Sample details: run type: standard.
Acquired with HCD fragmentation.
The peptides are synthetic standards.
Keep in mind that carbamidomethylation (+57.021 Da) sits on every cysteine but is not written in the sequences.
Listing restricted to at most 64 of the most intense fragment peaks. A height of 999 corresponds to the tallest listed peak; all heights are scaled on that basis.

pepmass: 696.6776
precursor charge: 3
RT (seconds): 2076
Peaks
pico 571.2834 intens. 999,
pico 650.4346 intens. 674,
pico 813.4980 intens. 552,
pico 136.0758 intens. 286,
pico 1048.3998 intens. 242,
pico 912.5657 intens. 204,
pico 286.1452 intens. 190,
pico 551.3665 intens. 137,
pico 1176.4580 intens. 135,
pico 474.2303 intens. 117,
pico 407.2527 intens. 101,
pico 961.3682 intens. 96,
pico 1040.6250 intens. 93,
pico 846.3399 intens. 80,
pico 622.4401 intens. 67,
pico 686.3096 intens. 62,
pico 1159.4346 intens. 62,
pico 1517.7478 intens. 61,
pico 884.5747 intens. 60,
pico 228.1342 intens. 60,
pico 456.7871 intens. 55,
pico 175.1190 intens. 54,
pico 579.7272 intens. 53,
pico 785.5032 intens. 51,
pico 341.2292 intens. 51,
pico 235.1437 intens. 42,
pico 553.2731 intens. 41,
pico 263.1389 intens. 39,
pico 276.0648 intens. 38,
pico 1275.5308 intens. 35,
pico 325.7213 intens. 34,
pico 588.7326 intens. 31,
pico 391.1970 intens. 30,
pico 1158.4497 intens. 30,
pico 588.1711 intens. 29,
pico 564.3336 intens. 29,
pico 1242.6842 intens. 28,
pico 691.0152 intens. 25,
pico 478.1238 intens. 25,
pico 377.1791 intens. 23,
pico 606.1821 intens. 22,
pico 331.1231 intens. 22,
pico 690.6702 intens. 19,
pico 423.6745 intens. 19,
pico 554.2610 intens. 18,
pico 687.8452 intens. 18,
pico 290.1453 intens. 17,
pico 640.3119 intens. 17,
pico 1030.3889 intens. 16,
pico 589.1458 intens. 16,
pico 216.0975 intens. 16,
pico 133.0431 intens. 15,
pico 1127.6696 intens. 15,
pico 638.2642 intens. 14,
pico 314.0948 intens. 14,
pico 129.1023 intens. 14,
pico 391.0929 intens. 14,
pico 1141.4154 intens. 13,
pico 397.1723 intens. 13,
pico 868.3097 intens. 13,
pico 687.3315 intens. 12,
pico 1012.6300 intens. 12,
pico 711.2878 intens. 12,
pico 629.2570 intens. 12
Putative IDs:
* RLAPLVYVQSDCDPPSDR: 99%
Theoretical neutral mass: 2087.0106 Da
Precursor error: +0.2 ppm
Explained intensity: 96%
Cleavages seen: 14 of 17
Observed mass: 2087.011 Da
Assigned peaks:
175.1190	y1
290.1453	y2
377.1791	y3
474.2303	y4
571.2834	y5
286.1452	y5^2
686.3096	y6
846.3399	y7
423.6745	y7^2
961.3682	y8
1048.3998	y9
1176.4580	y10
588.7326	y10^2
1275.5308	y11
638.2642	y11^2
341.2292	b3
551.3665	b5
650.4346	b6
325.7213	b6^2
813.4980	b7
407.2527	b7^2
912.5657	b8
456.7871	b8^2
1040.6250	b9
564.3336	b10^2
1242.6842	b11
1517.7478	b13
553.2731	y5-H2O
554.2610	y5-NH3
1030.3889	y9-H2O
1158.4497	y10-H2O
1159.4346	y10-NH3
579.7272	y10-H2O^2
629.2570	y11-H2O^2
711.2878	y12-NH3^2
622.4401	a6
785.5032	a7
884.5747	a8
1012.6300	a9
690.6702	p-H2O^3
216.0975	int(QS)
228.1342	int(VQ)
235.1437	int(VY-CO)
263.1389	int(VY)
276.0648	int(DC)
331.1231	int(QSD)
391.0929	int(DCD)
391.1970	int(YVQ)
397.1723	int(DPPS)
478.1238	int(SDCD)
133.0431	imm(C(cam))
136.0758	imm(Y)